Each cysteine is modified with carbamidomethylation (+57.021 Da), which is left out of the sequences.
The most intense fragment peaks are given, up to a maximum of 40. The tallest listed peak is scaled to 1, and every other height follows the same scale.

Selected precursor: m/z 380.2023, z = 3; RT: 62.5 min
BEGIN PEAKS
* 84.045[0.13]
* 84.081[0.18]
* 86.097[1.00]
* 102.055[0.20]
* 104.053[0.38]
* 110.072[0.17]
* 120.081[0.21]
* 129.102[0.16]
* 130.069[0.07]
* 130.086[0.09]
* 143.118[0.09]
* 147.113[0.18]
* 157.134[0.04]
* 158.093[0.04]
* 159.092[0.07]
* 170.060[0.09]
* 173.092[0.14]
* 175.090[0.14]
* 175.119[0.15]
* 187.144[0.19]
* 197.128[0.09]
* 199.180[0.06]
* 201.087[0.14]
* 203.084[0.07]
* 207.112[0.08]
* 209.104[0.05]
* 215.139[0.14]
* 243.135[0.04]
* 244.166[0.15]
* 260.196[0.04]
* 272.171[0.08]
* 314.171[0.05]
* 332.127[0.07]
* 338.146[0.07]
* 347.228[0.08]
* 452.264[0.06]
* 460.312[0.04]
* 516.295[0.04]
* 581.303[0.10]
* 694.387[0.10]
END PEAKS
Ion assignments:
- y1, 147.113
- y2, 244.166
- y4, 452.264
- y5, 581.303
- y6, 694.387
- b2, 203.084
- b3, 332.127
- y1-H2O, 129.102
- y1-NH3, 130.086
- a2, 175.090
- internal AE-CO, 173.092
- internal AE, 201.087
- internal AH, 209.104
- internal EL-CO, 215.139
- internal EL, 243.135
- internal AEL, 314.171
- internal EAH, 338.146
- imm(E-H2O), 84.045
- imm(K-NH3), 84.081
- imm(L/I), 86.097
- imm(E), 102.055
- imm(M), 104.053
- imm(H), 110.072
Call: MAELLEAHPK, 99%
Mods: none
Chemical formula: C50H83N13O15S
Calculated monoisotopic mass: 1137.5852 Da
Error: -0.1 ppm
Bond coverage: 7 of 9
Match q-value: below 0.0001
Source protein: plant cystathionine gamma-synthase (CGS1, I1N4F6)
Location: 414-423
Taxon: Glycine max
Order taken from the database: M1-A2, A7-H8

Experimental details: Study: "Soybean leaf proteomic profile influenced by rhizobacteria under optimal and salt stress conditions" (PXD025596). The origin of the sample is Glycine max. Sample details: material: leaf; setting: growth chamber, vermiculite; time: 28 days after planting. The proteins had been digested by trypsin. Acquisition was done on Q Exactive HF.